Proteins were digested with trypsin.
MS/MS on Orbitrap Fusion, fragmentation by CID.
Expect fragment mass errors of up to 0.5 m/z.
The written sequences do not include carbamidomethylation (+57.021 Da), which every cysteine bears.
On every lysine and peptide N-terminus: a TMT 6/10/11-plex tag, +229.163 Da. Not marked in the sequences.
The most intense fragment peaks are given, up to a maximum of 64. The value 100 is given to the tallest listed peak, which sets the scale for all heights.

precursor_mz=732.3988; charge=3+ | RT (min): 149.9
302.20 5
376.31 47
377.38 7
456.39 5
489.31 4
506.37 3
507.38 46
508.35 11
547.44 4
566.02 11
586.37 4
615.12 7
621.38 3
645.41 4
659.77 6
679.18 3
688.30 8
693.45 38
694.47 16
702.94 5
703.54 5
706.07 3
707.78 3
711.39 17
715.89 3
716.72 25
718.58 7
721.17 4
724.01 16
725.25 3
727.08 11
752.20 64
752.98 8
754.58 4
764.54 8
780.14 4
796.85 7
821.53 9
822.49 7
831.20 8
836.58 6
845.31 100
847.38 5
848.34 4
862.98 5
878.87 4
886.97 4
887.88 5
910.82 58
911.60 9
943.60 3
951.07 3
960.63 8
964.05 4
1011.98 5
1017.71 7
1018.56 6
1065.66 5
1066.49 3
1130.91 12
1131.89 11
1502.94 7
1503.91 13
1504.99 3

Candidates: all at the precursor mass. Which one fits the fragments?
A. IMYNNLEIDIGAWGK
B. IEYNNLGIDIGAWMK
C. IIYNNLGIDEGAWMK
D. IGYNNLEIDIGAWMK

Candidate C: IIYNNLGIDEGAWMK.

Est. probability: 0.99
Ion assignments: 376.31 [y1] | 377.38 [y1+i] | 456.39 [b2] | 507.38 [y2] | 508.35 [y2+i] | 566.02 [b8^2] | 693.45 [y3] | 694.47 [y3+i] | 716.72 [b11^2] | 752.20 [b12^2] | 764.54 [y4] | 821.53 [y5] | 845.31 [b13^2] | 910.82 [b14^2] | 943.60 [b6-NH3] | 960.63 [b6] | 1017.71 [b7] | 1018.56 [b7+i] | 1065.66 [y7] | 1066.49 [y7+i] | 1130.91 [b8] | 1131.89 [b8+i] | 1502.94 [b12]